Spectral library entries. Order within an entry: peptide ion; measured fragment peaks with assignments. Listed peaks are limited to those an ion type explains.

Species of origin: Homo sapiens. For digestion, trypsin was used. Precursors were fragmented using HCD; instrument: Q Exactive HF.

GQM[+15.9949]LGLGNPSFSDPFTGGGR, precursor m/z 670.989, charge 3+
101.072 115 immonium Q
120.082 639 immonium F
143.118 108 LG-CO internal
159.077 73 TG internal
167.082 90 PS-H2O internal
171.114 89 LG internal
175.120 276 y1
185.094 108 PS internal
186.088 137 b2
228.135 57 GLG internal
261.128 59 M[+15.9949]L internal
333.122 122 b3
337.179 57 y7-H2O++
346.182 266 y4
447.232 131 y5
534.225 120 PSFSD internal
594.302 108 y6
612.794 67 y12++
616.320 68 b6
691.355 999 y7
806.385 154 y8
893.411 222 y9
1040.485 161 y10
1127.517 67 y11
ID confidence: confident